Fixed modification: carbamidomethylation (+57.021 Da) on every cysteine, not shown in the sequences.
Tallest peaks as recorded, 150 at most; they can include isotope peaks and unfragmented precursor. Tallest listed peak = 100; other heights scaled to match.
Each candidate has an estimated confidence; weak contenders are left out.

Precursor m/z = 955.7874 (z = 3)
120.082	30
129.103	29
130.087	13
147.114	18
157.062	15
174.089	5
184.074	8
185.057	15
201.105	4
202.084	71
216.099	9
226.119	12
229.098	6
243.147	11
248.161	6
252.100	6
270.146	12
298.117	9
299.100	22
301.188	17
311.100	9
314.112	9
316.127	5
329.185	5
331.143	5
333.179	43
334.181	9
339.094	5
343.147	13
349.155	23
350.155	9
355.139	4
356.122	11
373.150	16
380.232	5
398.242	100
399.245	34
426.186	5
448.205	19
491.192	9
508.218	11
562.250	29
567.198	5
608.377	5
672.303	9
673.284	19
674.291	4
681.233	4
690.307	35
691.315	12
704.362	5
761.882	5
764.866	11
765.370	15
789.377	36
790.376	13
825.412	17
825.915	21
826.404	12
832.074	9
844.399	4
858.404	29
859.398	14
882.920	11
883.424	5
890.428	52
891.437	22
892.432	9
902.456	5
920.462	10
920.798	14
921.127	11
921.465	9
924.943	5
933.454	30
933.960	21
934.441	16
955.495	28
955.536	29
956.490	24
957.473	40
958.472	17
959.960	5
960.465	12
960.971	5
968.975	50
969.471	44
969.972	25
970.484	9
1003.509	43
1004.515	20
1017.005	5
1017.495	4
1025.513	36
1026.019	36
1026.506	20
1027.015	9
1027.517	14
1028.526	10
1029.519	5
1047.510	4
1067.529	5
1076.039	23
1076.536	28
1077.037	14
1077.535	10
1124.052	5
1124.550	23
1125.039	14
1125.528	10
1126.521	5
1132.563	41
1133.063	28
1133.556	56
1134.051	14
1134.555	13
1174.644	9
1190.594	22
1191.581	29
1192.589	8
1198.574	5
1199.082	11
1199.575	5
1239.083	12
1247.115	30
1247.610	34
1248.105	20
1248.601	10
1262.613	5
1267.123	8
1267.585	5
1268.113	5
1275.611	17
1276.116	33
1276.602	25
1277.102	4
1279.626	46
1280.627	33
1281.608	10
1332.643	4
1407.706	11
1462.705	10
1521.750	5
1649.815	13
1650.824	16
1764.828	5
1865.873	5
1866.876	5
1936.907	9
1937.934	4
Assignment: SNNGPMNTLATDGANKFELTVQNDGEK
Est. probability: 99%
Close rivals: n/a
Modifications: none | Formula: C118H189N35O46S | Mass error: +5.5 ppm | Explained intensity: 61% | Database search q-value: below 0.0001 | Neutral mass: 2864.340 Da | Order not fixed by the main ion series: S1-N2, M6-N7, G13-A14, G25-E26
Explained peaks: 147.114 = y(1), 333.179 = y(3), 448.205 = y(4), 562.250 = y(5), 690.307 = y(6), 789.377 = y(7), 890.428 = y(8), 1003.509 = y(9), 1132.563 = y(10), 1279.626 = y(11), 1407.706 = y(12), 704.362 = y(12) 2+, 1521.750 = y(13), 1649.815 = y(15), 825.412 = y(15) 2+, 1764.828 = y(16), 882.920 = y(16) 2+, 1865.873 = y(17), 933.454 = y(17) 2+, 1936.907 = y(18), 968.975 = y(18) 2+, 1025.513 = y(19) 2+, 1076.039 = y(20) 2+, 1198.574 = y(22) 2+, 1247.115 = y(23) 2+, 1275.611 = y(24) 2+, 1332.643 = y(25) 2+, 202.084 = b(2), 316.127 = b(3), 373.150 = b(4), 129.103 = y(1)-H2O, 130.087 = y(1)-NH3, 672.303 = y(6)-H2O, 673.284 = y(6)-NH3, 1262.613 = y(11)-NH3, 924.943 = y(17)-NH3 2+, 959.960 = y(18)-H2O 2+, 960.465 = y(18)-NH3 2+, 1017.005 = y(19)-NH3 2+, 1124.052 = y(21)-H2O 2+, 1124.550 = y(21)-NH3 2+, 1267.123 = y(24)-NH3 2+, 184.074 = b(2)-H2O, 185.057 = b(2)-NH3, 298.117 = b(3)-H2O, 299.100 = b(3)-NH3, 355.139 = b(4)-H2O, 356.122 = b(4)-NH3, 858.404 = b(17)-H2O 2+, 174.089 = a(2), 216.099 = internal NT, 243.147 = internal NK, 329.185 = internal NTL, 343.147 = internal PMN, 120.082 = Imm-F, 334.181 = y(3) M+1, 674.291 = y(6)-NH3 M+1, 691.315 = y(6) M+1, 790.376 = y(7) M+1, 825.915 = y(15) 2+ M+1, 883.424 = y(16) 2+ M+1, 891.437 = y(8) M+1, 933.960 = y(17) 2+ M+1, 960.971 = y(18)-NH3 2+ M+1, 969.471 = y(18) 2+ M+1, 969.972 = y(18) 2+ M+2, 1004.515 = y(9) M+1, 1026.019 = y(19) 2+ M+1, 1076.536 = y(20) 2+ M+1, 1077.037 = y(20) 2+ M+2, 1077.535 = y(20) 2+ M+3, 1199.082 = y(22) 2+ M+1, 1199.575 = y(22) 2+ M+2, 1247.610 = y(23) 2+ M+1, 1248.105 = y(23) 2+ M+2, 1248.601 = y(23) 2+ M+3, 1276.116 = y(24) 2+ M+1, 1280.627 = y(11) M+1, 1650.824 = y(15) M+1, 1866.876 = y(17) M+1

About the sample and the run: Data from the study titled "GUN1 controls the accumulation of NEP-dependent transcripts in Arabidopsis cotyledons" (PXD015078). Sample species: Arabidopsis thaliana. Sample conditions: strain: Col-0; genotype: wild type; material: seedlings (cotyledons); treatment: lincomycin; time: 6 days after sowing; extract: soluble protein fraction. Protease used: trypsin. Instrument of acquisition: Q Exactive.